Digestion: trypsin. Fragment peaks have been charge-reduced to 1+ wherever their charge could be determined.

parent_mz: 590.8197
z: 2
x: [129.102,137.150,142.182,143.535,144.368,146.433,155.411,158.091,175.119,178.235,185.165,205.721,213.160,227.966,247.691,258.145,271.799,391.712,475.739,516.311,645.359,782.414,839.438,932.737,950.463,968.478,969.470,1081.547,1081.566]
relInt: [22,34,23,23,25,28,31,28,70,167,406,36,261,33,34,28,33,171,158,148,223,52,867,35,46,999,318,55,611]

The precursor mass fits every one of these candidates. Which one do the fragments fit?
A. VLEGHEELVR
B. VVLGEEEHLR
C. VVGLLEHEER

Candidate A. Matching b and y ions: 9 for A, 2 for B and 2 for C.

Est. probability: 99%
Peak labels: y1 = 175.12; y4 = 516.31; y5 = 645.36; y6 = 782.41; y6^2 = 391.71; y7 = 839.44; y8 = 968.48; y9 = 1081.57; b2 = 213.16; y1-17 = 158.09; y8-18 = 950.46; y8-18^2 = 475.74; a2 = 185.17